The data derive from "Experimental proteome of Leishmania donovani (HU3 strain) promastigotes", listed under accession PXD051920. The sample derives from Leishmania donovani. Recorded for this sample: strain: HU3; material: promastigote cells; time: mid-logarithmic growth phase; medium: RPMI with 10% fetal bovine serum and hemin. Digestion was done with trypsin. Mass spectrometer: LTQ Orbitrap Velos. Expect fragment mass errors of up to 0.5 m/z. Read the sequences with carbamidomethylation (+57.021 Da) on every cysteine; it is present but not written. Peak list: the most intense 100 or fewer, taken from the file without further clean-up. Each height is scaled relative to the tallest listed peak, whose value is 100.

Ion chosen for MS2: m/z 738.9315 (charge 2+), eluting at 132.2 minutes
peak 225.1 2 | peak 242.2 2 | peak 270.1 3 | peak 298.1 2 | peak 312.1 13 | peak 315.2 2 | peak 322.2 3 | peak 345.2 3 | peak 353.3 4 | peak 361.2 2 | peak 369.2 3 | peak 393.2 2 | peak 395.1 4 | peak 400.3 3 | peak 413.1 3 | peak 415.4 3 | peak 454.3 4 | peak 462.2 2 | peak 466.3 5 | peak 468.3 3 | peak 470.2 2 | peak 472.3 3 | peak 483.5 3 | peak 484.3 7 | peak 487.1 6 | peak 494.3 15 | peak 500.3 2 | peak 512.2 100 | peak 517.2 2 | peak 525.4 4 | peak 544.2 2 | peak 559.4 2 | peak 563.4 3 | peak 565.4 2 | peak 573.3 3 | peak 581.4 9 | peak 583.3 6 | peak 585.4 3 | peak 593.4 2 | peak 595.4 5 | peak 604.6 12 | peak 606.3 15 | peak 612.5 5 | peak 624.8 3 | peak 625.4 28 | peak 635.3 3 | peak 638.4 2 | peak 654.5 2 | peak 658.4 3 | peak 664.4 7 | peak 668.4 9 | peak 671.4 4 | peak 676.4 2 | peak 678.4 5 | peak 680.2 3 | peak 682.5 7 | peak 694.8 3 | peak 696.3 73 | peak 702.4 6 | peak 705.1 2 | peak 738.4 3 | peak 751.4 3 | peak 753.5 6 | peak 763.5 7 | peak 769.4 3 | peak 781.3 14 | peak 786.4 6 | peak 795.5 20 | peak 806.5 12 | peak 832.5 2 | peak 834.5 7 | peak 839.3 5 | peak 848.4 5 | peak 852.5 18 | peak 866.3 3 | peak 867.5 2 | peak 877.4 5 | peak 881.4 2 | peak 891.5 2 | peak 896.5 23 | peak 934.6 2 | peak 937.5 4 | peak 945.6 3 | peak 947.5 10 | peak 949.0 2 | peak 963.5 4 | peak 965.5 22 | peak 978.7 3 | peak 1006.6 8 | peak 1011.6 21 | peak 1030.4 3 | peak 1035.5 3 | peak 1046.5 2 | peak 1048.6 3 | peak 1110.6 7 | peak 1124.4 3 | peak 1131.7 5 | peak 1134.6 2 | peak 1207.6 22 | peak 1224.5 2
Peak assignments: 415.4 y4+; 512.2 y5+; 625.4 y6+; 696.3 y7+; 795.5 y8+; 896.5 y9+; 1011.6 y10+; 1110.6 y11+; 1207.6 y12+; 604.6 y12++; 270.1 b3+; 466.3 b5+; 581.4 b6+; 682.5 b7+; 781.3 b8+; 852.5 b9+; 965.5 b10+; 494.3 y5-H2O+; 664.4 b7-H2O+; 763.5 b8-H2O+; 834.5 b9-H2O+; 947.5 b10-H2O+; 242.2 a3+; 753.5 a8+
Best match: VGLPVDTVALPGNPK, 99%
Formula: C67H113N17O20 | Mass error: +9.2 ppm | Cleavages seen: 9 of 14 | Order taken from the database: V1-L3, G12-K15